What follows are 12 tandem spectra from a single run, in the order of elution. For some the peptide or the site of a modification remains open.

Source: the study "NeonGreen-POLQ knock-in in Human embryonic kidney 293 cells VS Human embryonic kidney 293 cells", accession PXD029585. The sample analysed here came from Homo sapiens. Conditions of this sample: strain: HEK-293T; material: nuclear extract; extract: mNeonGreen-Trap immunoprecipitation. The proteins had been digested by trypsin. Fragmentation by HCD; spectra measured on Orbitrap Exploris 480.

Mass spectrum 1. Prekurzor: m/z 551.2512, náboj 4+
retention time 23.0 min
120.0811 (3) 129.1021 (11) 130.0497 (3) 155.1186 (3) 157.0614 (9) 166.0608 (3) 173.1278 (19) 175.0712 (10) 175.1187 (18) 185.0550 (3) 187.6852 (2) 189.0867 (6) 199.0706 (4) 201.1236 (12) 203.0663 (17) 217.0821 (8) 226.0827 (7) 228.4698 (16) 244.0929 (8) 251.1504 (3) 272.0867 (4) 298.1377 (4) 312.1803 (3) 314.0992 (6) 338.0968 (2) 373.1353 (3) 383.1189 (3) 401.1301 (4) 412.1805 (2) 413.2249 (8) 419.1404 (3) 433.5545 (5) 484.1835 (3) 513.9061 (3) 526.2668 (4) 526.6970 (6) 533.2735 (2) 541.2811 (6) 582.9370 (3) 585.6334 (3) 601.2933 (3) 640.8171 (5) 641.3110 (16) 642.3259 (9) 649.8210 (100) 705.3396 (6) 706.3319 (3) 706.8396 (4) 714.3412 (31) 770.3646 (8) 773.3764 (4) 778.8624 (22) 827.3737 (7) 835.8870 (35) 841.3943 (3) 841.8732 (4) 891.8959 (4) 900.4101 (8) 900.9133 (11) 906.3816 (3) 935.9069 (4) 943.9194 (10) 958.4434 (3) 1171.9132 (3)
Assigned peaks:
y1 +R	175.1187
y2 +H	312.1803
y3 +T	413.2249
y4 +Q	541.2811
y5 +T	642.3259
y6 +M	773.3764
y8 +GQ	958.4434
y10(2+) +SR	601.2933
y11(2+) +P	649.8210
y11(3+)	433.5545
y12(2+) +E	714.3412
y13(2+) +E	778.8624
y14(2+) +N	835.8870
y15(2+) +E	900.4101
y16(2+) +S	943.9194
b2 +LS	201.1236
y11-H2O(2+)	640.8171
y11-NH3(2+)	641.3110
y12-H2O(2+)	705.3396
y13-NH3(2+)	770.3646
y14-NH3(2+)	827.3737
y15-NH3(2+)	891.8959
b3-H2O	298.1377
a2	173.1278
int SD-CO	175.0712
int SD-H2O	185.0550
int SE-CO	189.0867
int SE-H2O	199.0706
int SD	203.0663
int SE	217.0821
int EN-H2O	226.0827
int EN	244.0929
int ENE	373.1353
int SDSE	419.1404
y15(2+) iso1	900.9133
What it could be:
- LSDSENEEPSRGQMTQTHR [99%]
Chemical formula: C86H140N30O36S | Calculated monoisotopic mass: 2200.9767 Da | Precursor error: -0.5 ppm | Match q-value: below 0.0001 | Neutral mass: 2200.976 Da

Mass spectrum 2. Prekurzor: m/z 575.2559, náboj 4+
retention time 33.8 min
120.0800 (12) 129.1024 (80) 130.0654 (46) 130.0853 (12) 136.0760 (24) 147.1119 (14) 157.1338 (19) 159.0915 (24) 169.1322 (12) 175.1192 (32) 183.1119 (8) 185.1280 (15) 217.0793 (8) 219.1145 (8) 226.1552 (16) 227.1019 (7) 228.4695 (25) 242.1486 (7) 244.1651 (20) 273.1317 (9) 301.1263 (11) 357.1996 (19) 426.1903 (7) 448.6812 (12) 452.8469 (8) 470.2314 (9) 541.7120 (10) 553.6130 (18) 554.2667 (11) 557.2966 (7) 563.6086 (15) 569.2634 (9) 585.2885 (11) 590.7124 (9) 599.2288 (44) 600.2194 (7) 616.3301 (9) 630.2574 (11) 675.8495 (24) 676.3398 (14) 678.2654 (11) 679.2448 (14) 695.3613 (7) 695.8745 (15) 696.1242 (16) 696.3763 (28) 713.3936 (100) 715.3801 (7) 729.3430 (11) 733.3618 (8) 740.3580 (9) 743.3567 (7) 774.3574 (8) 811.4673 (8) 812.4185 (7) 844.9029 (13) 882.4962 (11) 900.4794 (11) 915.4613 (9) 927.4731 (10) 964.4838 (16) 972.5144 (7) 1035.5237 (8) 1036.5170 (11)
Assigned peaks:
y1 +K	147.1119
y2 +P	244.1651
y5 +SRE	616.3301
y6 +P	713.3936
y6(2+)	357.1996
y8 +CV	915.4613
b2 +HY	301.1263
b5 +NTN	630.2574
b7(2+) +HE	448.6812
b9(2+) +AD	541.7120
b10(2+) +D	599.2288
y1-H2O	129.1024
y1-NH3	130.0853
y2-H2O	226.1552
b10-NH3(2+)	590.7124
a2	273.1317
int PSRE	470.2314
Y immonium	136.0760
W immonium	159.0915
What it could be:
- HYNTNHEADDWCVPSREPK [99%]
Chemical formula: C98H140N30O33S | Calculated monoisotopic mass: 2296.9920 Da | Precursor error: +1.1 ppm | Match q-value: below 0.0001 | Neutral mass: 2296.994 Da

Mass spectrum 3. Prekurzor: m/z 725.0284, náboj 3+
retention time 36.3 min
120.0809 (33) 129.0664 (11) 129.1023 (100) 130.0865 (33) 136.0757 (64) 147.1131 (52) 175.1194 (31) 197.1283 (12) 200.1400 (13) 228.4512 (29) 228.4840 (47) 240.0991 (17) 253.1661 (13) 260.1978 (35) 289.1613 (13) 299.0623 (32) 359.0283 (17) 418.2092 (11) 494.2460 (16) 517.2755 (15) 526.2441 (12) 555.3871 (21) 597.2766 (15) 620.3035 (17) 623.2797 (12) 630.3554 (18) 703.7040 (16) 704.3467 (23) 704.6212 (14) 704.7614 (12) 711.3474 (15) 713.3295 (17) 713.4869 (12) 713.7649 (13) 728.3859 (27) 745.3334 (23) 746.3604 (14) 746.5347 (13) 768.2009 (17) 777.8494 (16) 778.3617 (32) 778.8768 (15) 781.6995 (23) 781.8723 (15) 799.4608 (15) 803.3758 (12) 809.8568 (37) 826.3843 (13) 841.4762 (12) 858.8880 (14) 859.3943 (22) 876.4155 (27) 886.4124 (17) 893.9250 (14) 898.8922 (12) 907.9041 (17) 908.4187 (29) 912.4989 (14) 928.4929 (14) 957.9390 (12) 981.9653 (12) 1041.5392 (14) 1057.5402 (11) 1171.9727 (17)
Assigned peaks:
y1 +K	147.1131
y2 +I	260.1978
y5 +PVV	555.3871
y7 +DE	799.4608
y8 +E	928.4929
y9 +E	1057.5402
b8(2+)	494.2460
b12(2+)	745.3334
b13(2+) +E	809.8568
b15(2+) +PV	907.9041
y1-H2O	129.1023
y1-NH3	130.0865
b2-NH3	253.1661
b15-H2O(2+)	898.8922
What it could be:
- IRM[Oxidation]PTKEDEEEDEPVVIK [99%]
Chemical formula: C92H153N23O35S | Calculated monoisotopic mass: 2172.0620 Da | Precursor error: +0.6 ppm | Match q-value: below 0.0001 | Neutral mass: 2172.063 Da

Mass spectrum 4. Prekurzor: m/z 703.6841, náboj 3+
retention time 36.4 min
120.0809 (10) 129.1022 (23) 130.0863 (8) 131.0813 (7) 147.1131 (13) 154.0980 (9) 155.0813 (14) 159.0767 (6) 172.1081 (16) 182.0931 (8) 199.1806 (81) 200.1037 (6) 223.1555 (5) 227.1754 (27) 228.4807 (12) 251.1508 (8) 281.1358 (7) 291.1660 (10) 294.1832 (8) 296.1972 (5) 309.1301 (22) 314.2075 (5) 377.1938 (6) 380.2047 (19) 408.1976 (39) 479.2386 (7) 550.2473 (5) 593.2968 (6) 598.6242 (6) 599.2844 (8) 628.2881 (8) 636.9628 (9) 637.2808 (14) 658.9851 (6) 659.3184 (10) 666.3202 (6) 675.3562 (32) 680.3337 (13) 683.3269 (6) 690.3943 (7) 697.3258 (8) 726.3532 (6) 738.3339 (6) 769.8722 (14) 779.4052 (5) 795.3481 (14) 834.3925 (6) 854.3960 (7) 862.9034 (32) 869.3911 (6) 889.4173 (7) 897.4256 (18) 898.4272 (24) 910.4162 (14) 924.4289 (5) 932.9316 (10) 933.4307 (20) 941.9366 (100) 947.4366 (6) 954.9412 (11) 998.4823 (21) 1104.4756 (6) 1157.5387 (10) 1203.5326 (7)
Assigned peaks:
y1 +K	147.1131
y2 +F	294.1832
y6	680.3337
y7 +V	779.4052
y12(2+)	726.3532
y13(2+) +S	769.8722
y14(2+) +E	834.3925
y15(2+) +G	862.9034
y16(2+) +A	898.4272
y16(3+)	599.2844
y17(2+) +S	941.9366
y18(2+) +L	998.4823
b2 +IL	227.1754
b3 +S	314.2075
y1-H2O	129.1022
y1-NH3	130.0863
y15-NH3(2+)	854.3960
y16-H2O(2+)	889.4173
y17-H2O(2+)	932.9316
y17-NH3(2+)	933.4307
b3-H2O	296.1972
a2	199.1806
int SA-CO	131.0813
int SA	159.0767
F immonium	120.0809
What it could be:
- ILSAGESSHRYEVSGQNFK [99%]
Chemical formula: C91H141N27O31 | Calculated monoisotopic mass: 2108.0287 Da | Precursor error: +0.8 ppm | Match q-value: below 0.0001 | Neutral mass: 2108.030 Da

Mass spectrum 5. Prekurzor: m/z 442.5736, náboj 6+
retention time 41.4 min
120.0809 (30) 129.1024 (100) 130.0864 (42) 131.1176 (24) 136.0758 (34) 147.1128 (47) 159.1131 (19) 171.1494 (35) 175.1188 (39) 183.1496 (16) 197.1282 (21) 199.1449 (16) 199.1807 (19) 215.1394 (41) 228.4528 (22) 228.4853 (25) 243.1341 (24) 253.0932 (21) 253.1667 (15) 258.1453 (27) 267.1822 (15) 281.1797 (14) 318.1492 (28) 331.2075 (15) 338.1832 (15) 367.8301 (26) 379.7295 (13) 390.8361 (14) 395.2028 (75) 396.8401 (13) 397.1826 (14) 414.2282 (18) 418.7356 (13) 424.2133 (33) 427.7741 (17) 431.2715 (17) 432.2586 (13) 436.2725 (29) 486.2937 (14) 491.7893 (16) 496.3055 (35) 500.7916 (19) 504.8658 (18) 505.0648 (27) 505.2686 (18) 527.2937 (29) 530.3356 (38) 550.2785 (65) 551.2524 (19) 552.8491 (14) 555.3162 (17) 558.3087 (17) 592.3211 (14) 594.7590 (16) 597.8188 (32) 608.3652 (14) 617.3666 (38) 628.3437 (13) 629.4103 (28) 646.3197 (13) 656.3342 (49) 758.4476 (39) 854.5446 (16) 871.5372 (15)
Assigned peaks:
y1 +K	147.1128
y4 +PLE	486.2937
y7 +LRV	854.5446
y7(2+)	427.7741
y8(2+) +H	496.3055
y8(3+)	331.2075
y9(2+) +L	552.8491
y10(2+) +E	617.3666
b4	527.2937
b5 +E	656.3342
y1-H2O	129.1024
y1-NH3	130.0864
y2-H2O	258.1453
y10-H2O(2+)	608.3652
a5	628.3437
What it could be:
- LQEREHSVHDSVELHLRVPLEK [90%]
Chemical formula: C115H188N36O36 | Calculated monoisotopic mass: 2649.3987 Da | Precursor error: -0.3 ppm | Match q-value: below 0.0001 | Neutral mass: 2649.398 Da
Likely interfering peptide: IRQEEIEIEVVQRK, charge 4, m/z 443.00; its peaks: y3 431.2715, y5 629.4103, y6 758.4476, y7 871.5372

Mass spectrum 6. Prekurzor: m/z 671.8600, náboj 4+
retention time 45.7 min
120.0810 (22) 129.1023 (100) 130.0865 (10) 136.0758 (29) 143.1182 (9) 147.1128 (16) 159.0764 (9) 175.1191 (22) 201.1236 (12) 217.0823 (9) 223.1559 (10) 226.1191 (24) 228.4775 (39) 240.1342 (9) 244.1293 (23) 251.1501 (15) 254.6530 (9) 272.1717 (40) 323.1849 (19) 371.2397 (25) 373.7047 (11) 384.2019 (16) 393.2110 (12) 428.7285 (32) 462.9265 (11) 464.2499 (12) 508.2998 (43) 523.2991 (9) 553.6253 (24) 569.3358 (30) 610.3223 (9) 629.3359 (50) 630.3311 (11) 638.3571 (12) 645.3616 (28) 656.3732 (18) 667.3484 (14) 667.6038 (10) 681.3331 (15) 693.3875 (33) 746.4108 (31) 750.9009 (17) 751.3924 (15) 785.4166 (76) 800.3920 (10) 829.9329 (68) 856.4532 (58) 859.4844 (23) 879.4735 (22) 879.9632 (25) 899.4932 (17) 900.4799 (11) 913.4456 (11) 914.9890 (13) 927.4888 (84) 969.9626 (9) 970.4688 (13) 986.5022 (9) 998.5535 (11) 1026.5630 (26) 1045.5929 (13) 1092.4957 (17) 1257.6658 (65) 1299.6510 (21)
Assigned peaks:
y1 +R	175.1191
y2 +P	272.1717
y3 +V	371.2397
y4 +H	508.2998
y4(2+)	254.6530
y5 +H	645.3616
y5(2+)	323.1849
y6 +T	746.4108
y6(2+)	373.7047
y7 +L	859.4844
y9 +SV	1045.5929
y9(2+)	523.2991
y11 +PD	1257.6658
y11(2+)	629.3359
y12(2+) +K	693.3875
y13(2+) +D	750.9009
y15(2+) +SA	829.9329
y15(3+)	553.6253
y16(2+) +V	879.4735
y17(2+) +A	914.9890
y17(3+)	610.3223
b5	569.3358
b6 +S	656.3732
b7 +E	785.4166
b7(2+)	393.2110
b8 +A	856.4532
b8(2+)	428.7285
b9 +A	927.4888
b9(2+)	464.2499
b10 +V	1026.5630
b13 +SAD	1299.6510
b6-H2O	638.3571
b7-H2O(2+)	384.2019
a9	899.4932
precursor-H2O(4+)	667.3484
precursor-NH3(4+)	667.6038
int SA	159.0764
int SE	217.0823
int DK	244.1293
What it could be:
- RLALDSEAAVSADKPDSVLTHHVPR [99%]
Chemical formula: C115H190N36O38 | Calculated monoisotopic mass: 2683.4042 Da | Precursor error: +2.5 ppm | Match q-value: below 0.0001 | Neutral mass: 2683.411 Da

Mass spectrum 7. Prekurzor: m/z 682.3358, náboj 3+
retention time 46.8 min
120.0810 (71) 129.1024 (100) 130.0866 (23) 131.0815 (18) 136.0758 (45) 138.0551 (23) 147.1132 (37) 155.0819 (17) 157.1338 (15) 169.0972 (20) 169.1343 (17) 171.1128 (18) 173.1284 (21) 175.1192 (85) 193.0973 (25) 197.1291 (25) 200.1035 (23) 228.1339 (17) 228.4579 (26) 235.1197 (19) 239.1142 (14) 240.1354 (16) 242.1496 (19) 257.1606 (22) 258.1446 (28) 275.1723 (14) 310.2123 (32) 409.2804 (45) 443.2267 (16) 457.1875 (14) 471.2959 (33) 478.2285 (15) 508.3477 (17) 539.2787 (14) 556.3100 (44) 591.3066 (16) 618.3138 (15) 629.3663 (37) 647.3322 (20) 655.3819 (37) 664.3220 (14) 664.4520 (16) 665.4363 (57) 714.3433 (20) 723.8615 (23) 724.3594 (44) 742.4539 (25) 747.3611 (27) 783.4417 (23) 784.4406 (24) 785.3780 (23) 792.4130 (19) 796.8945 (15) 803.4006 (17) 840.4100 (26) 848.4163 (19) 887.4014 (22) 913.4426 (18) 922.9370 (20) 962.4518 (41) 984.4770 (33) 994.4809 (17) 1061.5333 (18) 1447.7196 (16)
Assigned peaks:
y1 +R	175.1192
y4 +SSE	478.2285
y5 +L	591.3066
y7 +EQ	848.4163
y8 +N	962.4518
y9 +V	1061.5333
b6	714.3433
b7 +A	785.3780
b8 +Q	913.4426
b9 +A	984.4770
What it could be:
- ERALEDAQAVNEQLSSER [99%]
Chemical formula: C82H137N27O34 | Calculated monoisotopic mass: 2043.9821 Da | Precursor error: +1.7 ppm | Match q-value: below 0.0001 | Neutral mass: 2043.986 Da
Likely interfering peptide: KENALVQMADGNQAQLAM[Oxidation]SHLNGHK, charge 4, m/z 681.08; its peaks: y1 147.1132, b2 258.1446, b4 443.2267, b5 556.3100, b6 655.3819, b7 783.4417, y7 792.4130

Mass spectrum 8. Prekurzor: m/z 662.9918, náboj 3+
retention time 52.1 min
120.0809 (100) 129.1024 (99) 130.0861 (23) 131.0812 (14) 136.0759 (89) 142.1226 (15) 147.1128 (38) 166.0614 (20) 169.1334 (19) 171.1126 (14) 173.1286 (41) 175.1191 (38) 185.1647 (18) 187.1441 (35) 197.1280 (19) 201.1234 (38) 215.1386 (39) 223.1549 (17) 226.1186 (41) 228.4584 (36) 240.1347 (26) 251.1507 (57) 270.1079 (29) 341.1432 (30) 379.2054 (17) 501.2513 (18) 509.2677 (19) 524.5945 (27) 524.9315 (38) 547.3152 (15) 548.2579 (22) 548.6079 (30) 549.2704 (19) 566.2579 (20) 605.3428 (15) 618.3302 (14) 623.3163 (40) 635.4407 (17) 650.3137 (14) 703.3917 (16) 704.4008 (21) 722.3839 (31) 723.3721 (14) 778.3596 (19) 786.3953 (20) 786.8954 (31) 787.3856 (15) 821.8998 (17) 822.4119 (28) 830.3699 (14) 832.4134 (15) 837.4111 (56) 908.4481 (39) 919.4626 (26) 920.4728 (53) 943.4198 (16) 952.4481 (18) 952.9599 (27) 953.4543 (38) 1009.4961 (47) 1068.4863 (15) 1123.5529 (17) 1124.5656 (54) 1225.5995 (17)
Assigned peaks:
y1 +K	147.1128
y5	509.2677
y6 +N	623.3163
y7 +V	722.3839
y8 +D	837.4111
y9 +A	908.4481
y10 +T	1009.4961
b2 +LT	215.1386
b8	778.3596
y1-H2O	129.1024
y1-NH3	130.0861
y2-NH3	201.1234
b2-H2O	197.1280
a2	187.1441
F immonium	120.0809
What it could be:
- LTSSTSNSSLTADVNSGFAK [90%]
Chemical formula: C82H135N23O34 | Calculated monoisotopic mass: 1985.9542 Da | Precursor error: -0.3 ppm | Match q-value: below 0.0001 | Neutral mass: 1985.954 Da

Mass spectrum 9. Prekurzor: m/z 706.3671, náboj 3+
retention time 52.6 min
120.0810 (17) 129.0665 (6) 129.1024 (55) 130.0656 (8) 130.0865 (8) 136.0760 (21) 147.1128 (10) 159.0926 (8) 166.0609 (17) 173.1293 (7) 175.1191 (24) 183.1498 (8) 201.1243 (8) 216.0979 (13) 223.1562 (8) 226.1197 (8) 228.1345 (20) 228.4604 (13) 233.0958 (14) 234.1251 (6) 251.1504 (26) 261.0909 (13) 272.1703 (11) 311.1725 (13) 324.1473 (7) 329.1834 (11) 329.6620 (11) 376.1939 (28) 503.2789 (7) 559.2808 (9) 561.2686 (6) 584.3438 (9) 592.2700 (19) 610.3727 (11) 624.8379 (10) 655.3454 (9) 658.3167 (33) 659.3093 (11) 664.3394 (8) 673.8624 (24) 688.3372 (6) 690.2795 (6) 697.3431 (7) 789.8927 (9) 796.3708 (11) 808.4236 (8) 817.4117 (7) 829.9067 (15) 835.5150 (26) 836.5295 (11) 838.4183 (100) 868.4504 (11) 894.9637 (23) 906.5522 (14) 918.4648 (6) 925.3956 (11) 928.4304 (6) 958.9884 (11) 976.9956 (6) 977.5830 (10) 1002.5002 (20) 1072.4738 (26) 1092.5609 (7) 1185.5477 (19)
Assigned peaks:
y1 +R	175.1191
y7	808.4236
y9 +HF	1092.5609
y10(2+) +R	624.8379
y13(2+) +SQD	789.8927
y14(2+) +P	838.4183
y15(2+) +L	894.9637
y16(2+) +Q	958.9884
y17(2+) +S	1002.5002
b2 +IS	201.1243
b3 +Q	329.1834
b11(2+)	655.3454
y14-NH3(2+)	829.9067
b3-H2O	311.1725
a2	173.1293
F immonium	120.0810
What it could be:
- ISQLPSQDRHFSLATFNR [99%]
Chemical formula: C93H145N29O28 | Calculated monoisotopic mass: 2116.0814 Da | Precursor error: -0.9 ppm | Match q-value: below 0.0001 | Neutral mass: 2116.079 Da
Likely interfering peptide: IHIGENPYKNADGLIAHAAPKPPQLR, charge 4, m/z 705.89; its peaks: b2 251.1504, y5 610.3727, b6 664.3394, y7 835.5150, y8 906.5522

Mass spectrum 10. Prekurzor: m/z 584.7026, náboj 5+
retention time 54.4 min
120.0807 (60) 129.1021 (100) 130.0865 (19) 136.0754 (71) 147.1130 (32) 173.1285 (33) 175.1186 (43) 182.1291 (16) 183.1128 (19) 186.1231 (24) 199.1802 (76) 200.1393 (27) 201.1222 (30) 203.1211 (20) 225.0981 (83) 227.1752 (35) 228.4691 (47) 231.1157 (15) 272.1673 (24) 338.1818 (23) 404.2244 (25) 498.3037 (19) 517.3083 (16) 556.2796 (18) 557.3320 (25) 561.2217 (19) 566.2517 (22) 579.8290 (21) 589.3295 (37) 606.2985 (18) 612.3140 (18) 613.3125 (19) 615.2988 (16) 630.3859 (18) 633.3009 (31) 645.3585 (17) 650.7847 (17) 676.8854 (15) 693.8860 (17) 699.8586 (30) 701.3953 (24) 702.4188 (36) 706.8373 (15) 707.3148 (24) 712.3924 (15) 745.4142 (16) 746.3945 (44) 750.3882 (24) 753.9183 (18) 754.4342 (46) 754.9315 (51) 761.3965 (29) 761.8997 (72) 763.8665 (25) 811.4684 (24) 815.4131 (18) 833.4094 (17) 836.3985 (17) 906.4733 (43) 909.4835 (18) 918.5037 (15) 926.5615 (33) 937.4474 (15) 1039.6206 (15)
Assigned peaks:
y1 +K	147.1130
y8	906.4733
y13(2+)	699.8586
y14(2+) +T	750.3882
b2 +LI	227.1752
b13(2+)	761.3965
y1-H2O	129.1021
y1-NH3	130.0865
y11-NH3(2+)	606.2985
a2	199.1802
F immonium	120.0807
Y immonium	136.0754
What it could be:
- LILSLDKDTYEETGLQGHPSQFSGRK [60%]
Neutral mass: 2918.477 Da

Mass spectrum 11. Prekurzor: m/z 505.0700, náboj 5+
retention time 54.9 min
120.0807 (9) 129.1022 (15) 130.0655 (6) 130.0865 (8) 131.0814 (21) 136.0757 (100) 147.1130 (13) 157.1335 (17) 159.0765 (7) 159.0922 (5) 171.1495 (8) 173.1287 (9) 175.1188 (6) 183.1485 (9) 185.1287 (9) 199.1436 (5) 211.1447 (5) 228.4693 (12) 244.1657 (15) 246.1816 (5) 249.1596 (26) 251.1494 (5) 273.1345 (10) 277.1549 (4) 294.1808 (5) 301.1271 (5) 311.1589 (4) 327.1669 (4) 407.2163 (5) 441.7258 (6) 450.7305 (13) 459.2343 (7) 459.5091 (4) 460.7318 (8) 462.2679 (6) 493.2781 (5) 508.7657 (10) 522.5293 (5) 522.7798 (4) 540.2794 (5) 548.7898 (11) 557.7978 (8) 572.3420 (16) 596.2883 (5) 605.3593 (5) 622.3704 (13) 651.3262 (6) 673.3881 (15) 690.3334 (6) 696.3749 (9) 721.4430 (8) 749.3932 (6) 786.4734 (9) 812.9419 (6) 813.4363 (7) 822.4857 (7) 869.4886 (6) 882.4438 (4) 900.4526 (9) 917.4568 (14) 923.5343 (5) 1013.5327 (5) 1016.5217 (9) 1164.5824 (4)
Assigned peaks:
y1 +K	147.1130
y2 +V	246.1816
y5 +PTQ	572.3420
y6 +T	673.3881
y7 +L	786.4734
y8 +H	923.5343
y8(2+)	462.2679
y18(3+)	696.3749
b2 +YL	277.1549
y1-H2O	129.1022
y1-NH3	130.0865
a2	249.1596
int PTQ	327.1669
Y immonium	136.0757
What it could be:
- YLSAPEREHLASMIHLTPTQVK [90%]
Chemical formula: C112H181N31O33S | Calculated monoisotopic mass: 2520.3159 Da | Precursor error: -0.9 ppm | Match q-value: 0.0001 | Neutral mass: 2520.314 Da

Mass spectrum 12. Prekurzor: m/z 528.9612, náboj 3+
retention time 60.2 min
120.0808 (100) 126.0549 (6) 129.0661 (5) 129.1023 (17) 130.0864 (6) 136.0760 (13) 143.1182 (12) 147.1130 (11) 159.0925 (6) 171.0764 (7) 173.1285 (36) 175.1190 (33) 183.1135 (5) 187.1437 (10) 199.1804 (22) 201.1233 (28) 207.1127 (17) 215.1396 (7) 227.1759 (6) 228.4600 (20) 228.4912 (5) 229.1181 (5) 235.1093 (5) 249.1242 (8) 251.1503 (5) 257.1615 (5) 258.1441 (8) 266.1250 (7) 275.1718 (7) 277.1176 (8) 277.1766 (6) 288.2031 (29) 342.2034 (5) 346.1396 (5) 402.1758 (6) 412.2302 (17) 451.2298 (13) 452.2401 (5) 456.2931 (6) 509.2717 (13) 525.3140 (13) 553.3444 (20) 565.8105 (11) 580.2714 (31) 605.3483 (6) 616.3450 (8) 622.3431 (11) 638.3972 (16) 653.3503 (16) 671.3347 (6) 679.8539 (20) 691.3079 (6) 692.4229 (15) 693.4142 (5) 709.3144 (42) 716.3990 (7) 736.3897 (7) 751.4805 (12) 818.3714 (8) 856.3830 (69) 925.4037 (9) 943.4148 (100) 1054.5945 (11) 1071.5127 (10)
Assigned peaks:
y1 +R	175.1190
y2 +L	288.2031
y8(2+)	452.2401
y11(2+) +LLN	622.3431
y12(2+) +D	679.8539
y13(2+) +L	736.3897
b2 +IL	227.1759
b3 +D	342.2034
y12-NH3(2+)	671.3347
a2	199.1804
What it could be:
- ILDLLNEGSARDLR [99%]
Chemical formula: C67H117N21O23 | Calculated monoisotopic mass: 1583.8631 Da | Precursor error: -0.8 ppm | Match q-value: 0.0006 | Neutral mass: 1583.862 Da
Likely interfering peptide: QSFGLSSELLLHQK, charge 3, m/z 529.62; its peaks: y1 147.1130, y2 275.1718, y3 412.2302, y4 525.3140, y5 638.3972, y6 751.4805, y9 1054.5945